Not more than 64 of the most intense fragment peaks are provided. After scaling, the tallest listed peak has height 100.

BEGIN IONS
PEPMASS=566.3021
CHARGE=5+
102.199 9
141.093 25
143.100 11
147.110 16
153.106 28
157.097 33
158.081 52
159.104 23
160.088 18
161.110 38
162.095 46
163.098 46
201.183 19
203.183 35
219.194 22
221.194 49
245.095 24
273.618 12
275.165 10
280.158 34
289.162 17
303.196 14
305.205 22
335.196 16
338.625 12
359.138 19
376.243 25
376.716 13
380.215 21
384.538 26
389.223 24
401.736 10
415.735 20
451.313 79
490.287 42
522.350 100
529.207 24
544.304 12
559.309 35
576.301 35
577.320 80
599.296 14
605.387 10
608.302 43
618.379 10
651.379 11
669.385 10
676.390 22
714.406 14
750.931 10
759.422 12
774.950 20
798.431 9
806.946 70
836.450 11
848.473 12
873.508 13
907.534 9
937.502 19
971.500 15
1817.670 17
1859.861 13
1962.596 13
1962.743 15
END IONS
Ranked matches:
#1 [iTRAQ8plex]-ANSVTAM[Oxidation]K[iTRAQ8plex]ANPM[Oxidation]GGSTM[Oxidation]AK[iTRAQ8plex] (0.85)
#2 [iTRAQ8plex]-ANSVTAM[Oxidation]K[iTRAQ8plex]ANP[Oxidation]MGGSTM[Oxidation]AK[iTRAQ8plex] (0.15)
These differ only in where the modification sits.
PTMs: an iTRAQ 8-plex tag on the N-terminus, oxidation on M7, an iTRAQ 8-plex tag on K8, oxidation on M12, oxidation on M17 and an iTRAQ 8-plex tag on K19 | Molecular formula: C96[13C]21H203N32[15N]3O38S3 | Error: -2.3 ppm | Share of listed intensity explained: 46% | Backbone bonds with an ion: 11 of 18 | Precursor neutral mass: 2826.474 Da | Residues the ladder does not order: T5-A6, M7-K8, A9-N10, P11-M12, G13-T16
Identified fragments for the leading candidate: 303.196 y3-CH4SO++, 305.205 tag ion, 335.196 y3++, 359.138 NPM[Oxidation] internal, 376.243 b1, 376.716 y4-H2O++, 451.313 y1, 490.287 b2, 522.350 y2, 559.309 b3-H2O, 576.301 y9-CH4SO++, 577.320 b3, 599.296 y9-H2O++, 605.387 y3-CH4SO, 608.302 y9++, 618.379 K[iTRAQ8plex]AN internal, 651.379 y3-H2O, 669.385 y3, 676.390 b4, 714.406 b8++, 759.422 b5-H2O, 798.431 b10-NH3++, 806.946 b10++, 848.473 b6, 971.500 y7

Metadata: Sample source (organism): Phaeodactylum tricornutum. Data were collected on LTQ Orbitrap Velos.